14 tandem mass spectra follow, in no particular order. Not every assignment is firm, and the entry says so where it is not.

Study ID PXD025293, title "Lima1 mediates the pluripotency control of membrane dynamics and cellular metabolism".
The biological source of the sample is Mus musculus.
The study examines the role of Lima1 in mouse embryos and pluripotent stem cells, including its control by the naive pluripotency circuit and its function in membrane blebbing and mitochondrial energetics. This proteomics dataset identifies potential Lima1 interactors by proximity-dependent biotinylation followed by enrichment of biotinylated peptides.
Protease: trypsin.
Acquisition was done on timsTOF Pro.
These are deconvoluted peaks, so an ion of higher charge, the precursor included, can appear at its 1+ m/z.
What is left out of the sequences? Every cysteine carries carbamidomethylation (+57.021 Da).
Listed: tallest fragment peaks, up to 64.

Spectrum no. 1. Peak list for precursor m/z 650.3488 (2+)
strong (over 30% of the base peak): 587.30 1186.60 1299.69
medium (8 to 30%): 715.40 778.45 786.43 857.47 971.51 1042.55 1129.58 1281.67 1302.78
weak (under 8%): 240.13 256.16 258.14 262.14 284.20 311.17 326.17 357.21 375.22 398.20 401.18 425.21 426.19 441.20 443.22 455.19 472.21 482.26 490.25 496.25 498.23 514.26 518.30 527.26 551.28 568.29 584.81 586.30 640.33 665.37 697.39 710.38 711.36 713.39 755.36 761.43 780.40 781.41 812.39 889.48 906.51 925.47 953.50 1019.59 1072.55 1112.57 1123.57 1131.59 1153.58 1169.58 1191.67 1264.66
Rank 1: IGSANAAKPDLDK
Reliability: near certain
Peak labels:
- 262.14: y2
- 375.22: y3
- 490.25: y4
- 587.30: y5
- 715.40: y6
- 786.43: y7
- 857.47: y8
- 971.51: y9
- 1042.55: y10
- 1129.58: y11
- 1186.60: y12
- 258.14: b3
- 443.22: b5
- 514.26: b6
- 713.39: b8
- 925.47: b10
- 1153.58: b12
- 357.21: y3-H2O
- 697.39: y6-H2O
- 953.50: y9-H2O
- 1169.58: y12-NH3
- 584.81: y12-H2O 2+
- 240.13: b3-H2O
- 311.17: b4-H2O
- 425.21: b5-H2O
- 426.19: b5-NH3
- 496.25: b6-H2O
- 568.29: b12-H2O 2+
- 1299.69: precursor
- 326.17: internal-PDL
- 441.20: internal-PDLD

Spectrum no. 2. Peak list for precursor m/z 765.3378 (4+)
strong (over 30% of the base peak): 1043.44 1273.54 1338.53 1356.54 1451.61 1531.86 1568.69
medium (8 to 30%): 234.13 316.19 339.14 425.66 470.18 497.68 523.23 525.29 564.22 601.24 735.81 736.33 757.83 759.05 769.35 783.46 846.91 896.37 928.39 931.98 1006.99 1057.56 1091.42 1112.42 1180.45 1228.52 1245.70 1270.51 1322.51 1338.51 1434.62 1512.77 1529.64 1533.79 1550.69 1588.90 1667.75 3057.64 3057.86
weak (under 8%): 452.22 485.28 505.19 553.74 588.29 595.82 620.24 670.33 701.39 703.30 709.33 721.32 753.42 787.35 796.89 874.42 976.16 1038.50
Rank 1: AHHCGM(+15.99)GTASTAASIVVYWNYQNSTCR
Reliability: very likely
Peak labels:
- 523.23: y4
- 928.39: y7
- 1228.52: y9
- 470.18: b9 2+
- 564.22: b11 2+
- 1356.54: b14
- 1568.69: b16
- 1667.75: b17
- 620.24: y5-NH3
- 425.66: b8-H2O 2+
- 1180.45: b12-H2O
- 1338.53: b14-H2O
- 1451.61: b15-H2O
- 1550.69: b16-H2O

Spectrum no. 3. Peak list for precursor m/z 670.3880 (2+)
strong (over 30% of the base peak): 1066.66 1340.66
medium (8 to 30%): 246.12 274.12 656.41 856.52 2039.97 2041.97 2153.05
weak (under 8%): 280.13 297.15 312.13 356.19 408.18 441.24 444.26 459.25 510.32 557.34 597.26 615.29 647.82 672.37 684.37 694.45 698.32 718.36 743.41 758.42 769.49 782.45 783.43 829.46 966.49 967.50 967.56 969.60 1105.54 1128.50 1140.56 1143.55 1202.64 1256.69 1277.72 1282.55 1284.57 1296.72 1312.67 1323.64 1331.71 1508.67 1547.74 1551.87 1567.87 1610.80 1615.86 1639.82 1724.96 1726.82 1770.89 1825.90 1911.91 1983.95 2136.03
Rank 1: unknown

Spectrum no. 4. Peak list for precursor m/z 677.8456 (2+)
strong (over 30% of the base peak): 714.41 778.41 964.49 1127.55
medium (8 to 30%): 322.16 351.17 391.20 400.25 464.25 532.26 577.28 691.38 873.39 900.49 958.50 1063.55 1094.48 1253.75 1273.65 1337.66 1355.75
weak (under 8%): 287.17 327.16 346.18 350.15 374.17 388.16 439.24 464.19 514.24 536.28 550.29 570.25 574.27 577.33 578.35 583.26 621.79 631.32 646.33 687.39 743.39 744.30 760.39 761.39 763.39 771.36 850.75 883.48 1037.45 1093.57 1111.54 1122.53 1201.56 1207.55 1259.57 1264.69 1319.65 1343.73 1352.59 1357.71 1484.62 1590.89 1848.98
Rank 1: LNYWSNLLGM(+15.99)K
Reliability: near certain
Peak labels:
- 351.17: y3
- 464.25: y4
- 577.33: y5
- 691.38: y6
- 778.41: y7
- 964.49: y8
- 1127.55: y9
- 391.20: b3
- 577.28: b4
- 287.17: y3-CH4SO
- 400.25: y4-CH4SO
- 714.41: y7-CH4SO
- 760.39: y7-H2O
- 761.39: y7-NH3
- 900.49: y8-CH4SO
- 1063.55: y9-CH4SO
- 374.17: b3-NH3
- 322.16: internal-YW-CO
- 350.15: internal-YW
- 388.16: internal-WSN
- 464.19: internal-NYW

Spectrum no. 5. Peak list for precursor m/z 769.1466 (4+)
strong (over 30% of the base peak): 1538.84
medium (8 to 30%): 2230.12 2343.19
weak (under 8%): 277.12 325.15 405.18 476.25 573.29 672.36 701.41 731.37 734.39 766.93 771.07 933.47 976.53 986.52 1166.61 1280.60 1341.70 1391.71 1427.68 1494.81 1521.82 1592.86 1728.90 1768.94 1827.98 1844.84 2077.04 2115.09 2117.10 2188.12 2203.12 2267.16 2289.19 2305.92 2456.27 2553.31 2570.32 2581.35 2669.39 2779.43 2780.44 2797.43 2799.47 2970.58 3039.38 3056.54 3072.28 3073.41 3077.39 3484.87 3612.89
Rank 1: FEQVNLLDSEAVHHLIHDFQPHVIVH
Reliability: very likely
Peak labels:
- 701.41: y6
- 976.53: y8
- 1341.70: y11
- 1728.90: y14
- 1827.98: y15
- 2115.09: y18
- 2230.12: y19
- 2343.19: y20
- 2456.27: y21
- 2570.32: y22
- 2669.39: y23
- 2797.43: y24
- 277.12: b2
- 405.18: b3
- 731.37: b6
- 2553.31: y22-NH3
- 2779.43: y24-H2O
- 2780.44: y24-NH3

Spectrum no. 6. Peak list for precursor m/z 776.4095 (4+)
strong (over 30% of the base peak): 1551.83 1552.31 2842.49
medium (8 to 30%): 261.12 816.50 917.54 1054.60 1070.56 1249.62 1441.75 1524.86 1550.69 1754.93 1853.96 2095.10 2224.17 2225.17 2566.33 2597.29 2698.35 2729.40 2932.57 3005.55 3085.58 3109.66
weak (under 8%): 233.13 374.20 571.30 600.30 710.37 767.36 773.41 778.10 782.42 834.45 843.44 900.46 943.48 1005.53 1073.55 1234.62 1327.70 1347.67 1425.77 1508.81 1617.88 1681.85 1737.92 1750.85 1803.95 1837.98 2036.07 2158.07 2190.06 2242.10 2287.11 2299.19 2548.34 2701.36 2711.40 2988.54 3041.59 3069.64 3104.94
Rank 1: PYLYNNLPHHVHLTWYHTPNVVFIK
Reliability: near certain
Peak labels:
- 816.50: y7
- 917.54: y8
- 1054.60: y9
- 1617.88: y13
- 1754.93: y14
- 2225.17: y18
- 2566.33: y21
- 2729.40: y22
- 2842.49: y23
- 3005.55: y24
- 261.12: b2
- 374.20: b3
- 1249.62: b10
- 943.48: b15 2+
- 2287.11: b18
- 2597.29: b21
- 1737.92: y14-NH3
- 2548.34: y21-H2O
- 2711.40: y22-H2O
- 2988.54: y24-NH3
- 1681.85: b14-H2O
- 233.13: a2

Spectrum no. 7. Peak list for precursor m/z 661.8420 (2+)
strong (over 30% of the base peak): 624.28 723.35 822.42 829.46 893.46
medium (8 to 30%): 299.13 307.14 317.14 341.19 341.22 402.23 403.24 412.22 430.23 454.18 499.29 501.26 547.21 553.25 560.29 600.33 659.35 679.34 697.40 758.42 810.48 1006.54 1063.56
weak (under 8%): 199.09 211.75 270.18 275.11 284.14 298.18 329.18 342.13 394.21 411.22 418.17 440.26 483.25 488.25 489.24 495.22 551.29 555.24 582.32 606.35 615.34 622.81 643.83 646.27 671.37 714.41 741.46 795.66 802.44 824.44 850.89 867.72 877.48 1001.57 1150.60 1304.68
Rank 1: TASGIAVVAVM(+15.99)CK
Reliability: near certain
Peak labels:
- 307.14: y2
- 454.18: y3
- 553.25: y4
- 624.28: y5
- 723.35: y6
- 822.42: y7
- 893.46: y8
- 1006.54: y9
- 1063.56: y10
- 1150.60: y11
- 317.14: b4
- 430.23: b5
- 501.26: b6
- 600.33: b7
- 489.24: y4-CH4SO
- 560.29: y5-CH4SO
- 659.35: y6-CH4SO
- 758.42: y7-CH4SO
- 829.46: y8-CH4SO
- 299.13: b4-H2O
- 412.22: b5-H2O
- 483.25: b6-H2O
- 582.32: b7-H2O
- 402.23: a5
- 270.18: internal-AVV
- 329.18: internal-ASGI
- 341.22: internal-GIAV

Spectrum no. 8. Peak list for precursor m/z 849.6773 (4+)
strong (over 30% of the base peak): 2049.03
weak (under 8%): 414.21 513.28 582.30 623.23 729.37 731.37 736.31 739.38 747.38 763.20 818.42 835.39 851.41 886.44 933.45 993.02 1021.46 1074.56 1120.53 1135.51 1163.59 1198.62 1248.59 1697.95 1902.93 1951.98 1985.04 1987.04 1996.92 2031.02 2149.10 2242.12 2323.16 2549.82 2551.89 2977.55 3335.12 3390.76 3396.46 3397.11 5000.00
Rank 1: VQWVSFADSDIVPPASTWVFPTLGIM(+15.99)HHNK
Reliability: very likely
Peak labels:
- 1163.59: y10
- 582.30: y10 2+
- 1951.98: y17
- 2049.03: y18
- 1074.56: y19 2+
- 414.21: b3
- 513.28: b4
- 747.38: b6
- 818.42: b7
- 933.45: b8
- 1135.51: b10
- 1248.59: b11
- 835.39: y7-NH3
- 1985.04: y18-CH4SO
- 2031.02: y18-H2O
- 729.37: b6-H2O

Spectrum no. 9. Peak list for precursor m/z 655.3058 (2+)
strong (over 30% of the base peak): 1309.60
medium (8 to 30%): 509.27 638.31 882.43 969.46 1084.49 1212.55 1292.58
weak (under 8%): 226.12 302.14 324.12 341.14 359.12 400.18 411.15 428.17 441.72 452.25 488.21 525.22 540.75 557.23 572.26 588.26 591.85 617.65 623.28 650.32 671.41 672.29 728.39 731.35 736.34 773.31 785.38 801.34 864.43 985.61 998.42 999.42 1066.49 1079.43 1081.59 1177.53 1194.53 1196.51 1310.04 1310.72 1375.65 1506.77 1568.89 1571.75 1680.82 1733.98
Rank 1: PQDSPFEGGTFK
Reliability: near certain
Peak labels:
- 452.25: y4
- 509.27: y5
- 638.31: y6
- 785.38: y7
- 882.43: y8
- 441.72: y8 2+
- 969.46: y9
- 1084.49: y10
- 1212.55: y11
- 226.12: b2
- 341.14: b3
- 428.17: b4
- 525.22: b5
- 672.29: b6
- 801.34: b7
- 864.43: y8-H2O
- 1066.49: y10-H2O
- 1194.53: y11-H2O
- 324.12: b3-NH3
- 411.15: b4-NH3
- 998.42: b10-H2O
- 999.42: b10-NH3
- 400.18: a4
- 1309.60: precursor
- 488.21: internal-PFEGG

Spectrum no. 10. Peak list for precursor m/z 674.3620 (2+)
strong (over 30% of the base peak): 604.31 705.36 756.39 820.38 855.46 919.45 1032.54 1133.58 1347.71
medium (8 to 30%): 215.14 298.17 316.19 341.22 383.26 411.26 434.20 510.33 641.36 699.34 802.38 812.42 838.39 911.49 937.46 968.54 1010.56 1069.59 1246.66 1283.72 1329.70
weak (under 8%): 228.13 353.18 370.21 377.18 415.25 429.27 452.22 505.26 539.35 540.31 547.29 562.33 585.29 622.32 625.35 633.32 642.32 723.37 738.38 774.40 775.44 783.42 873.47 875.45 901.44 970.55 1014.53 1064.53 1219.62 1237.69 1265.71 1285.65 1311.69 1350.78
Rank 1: unidentified

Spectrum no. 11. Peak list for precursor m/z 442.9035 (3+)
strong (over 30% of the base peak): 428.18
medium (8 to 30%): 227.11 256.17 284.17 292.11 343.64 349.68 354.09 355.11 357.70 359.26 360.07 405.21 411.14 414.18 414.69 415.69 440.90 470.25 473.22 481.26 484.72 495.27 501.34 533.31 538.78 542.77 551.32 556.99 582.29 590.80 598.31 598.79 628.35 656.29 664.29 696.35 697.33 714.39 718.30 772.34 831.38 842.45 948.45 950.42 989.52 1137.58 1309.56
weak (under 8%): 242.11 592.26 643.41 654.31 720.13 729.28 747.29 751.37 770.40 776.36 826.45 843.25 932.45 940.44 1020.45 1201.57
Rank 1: LHSFQHW(+31.99)LVK
Reliability: very likely
Peak labels:
- 359.26: y3
- 714.39: y5
- 357.70: y5 2+
- 842.45: y6
- 989.52: y7
- 495.27: y7 2+
- 538.78: y8 2+
- 405.21: y9 3+
- 484.72: b7 2+
- 598.79: y9-NH3 2+
- 950.42: b7-H2O

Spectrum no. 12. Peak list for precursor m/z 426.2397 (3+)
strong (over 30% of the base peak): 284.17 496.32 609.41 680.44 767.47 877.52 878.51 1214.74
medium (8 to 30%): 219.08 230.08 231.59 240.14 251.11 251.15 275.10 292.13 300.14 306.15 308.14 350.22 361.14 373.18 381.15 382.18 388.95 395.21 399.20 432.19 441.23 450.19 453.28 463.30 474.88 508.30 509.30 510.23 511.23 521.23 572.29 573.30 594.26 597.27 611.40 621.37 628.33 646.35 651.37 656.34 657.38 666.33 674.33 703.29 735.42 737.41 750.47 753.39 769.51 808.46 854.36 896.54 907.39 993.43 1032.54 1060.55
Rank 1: FAYQSALVLHK
Reliability: near certain
Peak labels:
- 284.17: y2
- 496.32: y4
- 609.41: y5
- 680.44: y6
- 767.47: y7
- 382.18: b3
- 510.23: b4
- 597.27: b5
- 877.52: y8-H2O
- 878.51: y8-NH3
- 350.22: internal-VLH
- 463.30: internal-LVLH

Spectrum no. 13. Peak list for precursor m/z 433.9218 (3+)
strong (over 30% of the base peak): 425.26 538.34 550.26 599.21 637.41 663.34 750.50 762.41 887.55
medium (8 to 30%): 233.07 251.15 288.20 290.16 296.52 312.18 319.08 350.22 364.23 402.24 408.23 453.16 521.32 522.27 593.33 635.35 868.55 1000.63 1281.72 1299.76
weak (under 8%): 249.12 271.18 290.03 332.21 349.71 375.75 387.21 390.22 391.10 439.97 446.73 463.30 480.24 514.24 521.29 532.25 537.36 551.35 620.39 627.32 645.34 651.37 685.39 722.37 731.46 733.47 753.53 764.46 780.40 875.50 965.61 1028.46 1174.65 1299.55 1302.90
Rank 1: no confident match

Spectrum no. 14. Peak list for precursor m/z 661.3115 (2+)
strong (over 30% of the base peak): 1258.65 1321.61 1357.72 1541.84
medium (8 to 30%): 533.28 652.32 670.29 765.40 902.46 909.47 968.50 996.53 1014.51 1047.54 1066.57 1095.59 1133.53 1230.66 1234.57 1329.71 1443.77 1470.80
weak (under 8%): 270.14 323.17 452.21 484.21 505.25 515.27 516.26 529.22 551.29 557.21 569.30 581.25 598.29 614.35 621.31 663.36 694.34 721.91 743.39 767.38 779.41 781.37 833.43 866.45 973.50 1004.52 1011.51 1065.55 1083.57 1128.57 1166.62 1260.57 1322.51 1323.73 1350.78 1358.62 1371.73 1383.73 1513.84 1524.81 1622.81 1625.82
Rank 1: STCAHLFWSGR
Reliability: near certain
Peak labels:
- 505.25: y4
- 652.32: y5
- 765.40: y6
- 902.46: y7
- 973.50: y8
- 1133.53: y9
- 1234.57: y10
- 557.21: b5
- 670.29: b6
- 529.22: a5
- 1321.61: precursor